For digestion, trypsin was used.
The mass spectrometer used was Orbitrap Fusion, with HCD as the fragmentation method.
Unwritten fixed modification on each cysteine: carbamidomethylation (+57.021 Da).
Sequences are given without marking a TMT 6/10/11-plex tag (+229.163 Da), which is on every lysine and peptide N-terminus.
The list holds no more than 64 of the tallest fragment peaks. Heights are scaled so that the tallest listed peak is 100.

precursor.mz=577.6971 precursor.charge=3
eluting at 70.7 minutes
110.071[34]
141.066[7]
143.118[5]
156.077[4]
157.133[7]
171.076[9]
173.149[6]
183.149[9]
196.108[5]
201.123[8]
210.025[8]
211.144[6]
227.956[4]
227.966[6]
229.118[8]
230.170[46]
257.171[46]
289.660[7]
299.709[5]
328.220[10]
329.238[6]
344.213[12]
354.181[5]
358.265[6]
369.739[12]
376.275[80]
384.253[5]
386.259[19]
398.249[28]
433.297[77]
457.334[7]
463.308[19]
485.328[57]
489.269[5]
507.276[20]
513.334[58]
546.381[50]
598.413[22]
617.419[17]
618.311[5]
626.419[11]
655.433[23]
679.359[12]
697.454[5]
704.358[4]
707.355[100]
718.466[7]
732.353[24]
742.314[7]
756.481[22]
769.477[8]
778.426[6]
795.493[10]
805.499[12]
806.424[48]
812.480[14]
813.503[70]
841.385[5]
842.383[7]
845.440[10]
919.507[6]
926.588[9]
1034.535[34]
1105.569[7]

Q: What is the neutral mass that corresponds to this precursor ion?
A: Evaluating 3 × (m/z − 1.00728) gives 1730.069 Da.

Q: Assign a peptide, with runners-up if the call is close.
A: GVVIGTGLSTAIGK (99%)

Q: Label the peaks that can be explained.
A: y_1 (376.275), y_2 (433.297), b_7 (813.503), b_3 (485.328), y_3 (546.381), tag ion (230.170), b_5 (655.433), b_4 (598.413), b_6 (756.481), b_2 (386.259), y_4 (617.419), y_6 (805.499), b_7-H2O (795.493), b_8 (926.588), int LS (201.123), y_5 (718.466), a_3 (457.334), a_2 (358.265)

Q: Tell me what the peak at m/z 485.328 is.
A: The peak at m/z 485.328 comes from b_3, that is, the first 3 residues (GVV), charge 1+.

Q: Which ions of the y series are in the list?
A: y1, y2, y3, y4, y5 and y6.

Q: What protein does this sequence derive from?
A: Calcium-transporting ATPase sarcoplasmic/endoplasmic reticulum type (SERCA, P22700), residues 221 to 234.